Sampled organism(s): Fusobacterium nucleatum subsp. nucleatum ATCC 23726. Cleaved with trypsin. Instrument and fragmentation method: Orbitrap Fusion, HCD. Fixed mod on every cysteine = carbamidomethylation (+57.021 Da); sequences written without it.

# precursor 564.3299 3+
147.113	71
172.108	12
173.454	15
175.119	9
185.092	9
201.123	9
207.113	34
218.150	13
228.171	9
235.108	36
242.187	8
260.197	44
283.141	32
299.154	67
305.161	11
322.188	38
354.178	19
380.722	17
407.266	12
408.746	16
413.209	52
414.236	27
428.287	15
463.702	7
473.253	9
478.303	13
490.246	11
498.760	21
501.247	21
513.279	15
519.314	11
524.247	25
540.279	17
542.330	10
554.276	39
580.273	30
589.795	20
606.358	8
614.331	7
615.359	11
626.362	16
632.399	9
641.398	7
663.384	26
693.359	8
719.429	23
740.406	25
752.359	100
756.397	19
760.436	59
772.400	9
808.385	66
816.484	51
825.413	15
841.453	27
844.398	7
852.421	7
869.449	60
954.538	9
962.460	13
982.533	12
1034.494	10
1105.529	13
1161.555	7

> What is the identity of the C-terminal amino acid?
K (lysine).

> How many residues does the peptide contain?
Residue count: 16.

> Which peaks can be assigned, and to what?
147.113 y(1) +K, 218.150 y(2) +A, 519.314 y(5) +STL, 632.399 y(6) +L, 719.429 y(7) +S, 816.484 y(8) +P, 408.746 y(8)(2+), 615.359 y(12)(2+), 235.108 b(2) +YA, 201.123 y(2)-NH3, 606.358 y(12)-H2O(2+), 954.538 b(9)-H2O, 207.113 a(2), 414.236 internal-AVKD

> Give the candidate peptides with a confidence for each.
YAVKDGIKPSLSTLAK
ID confidence: 99%
Other candidates: n/a
Apparently also in the isolation window: RENILNELK, 2+, precursor 564.82. Ions: 260.197 y(2), 513.279 b(4), 626.362 b(5), 740.406 b(6), 869.449 b(7), 982.533 b(8)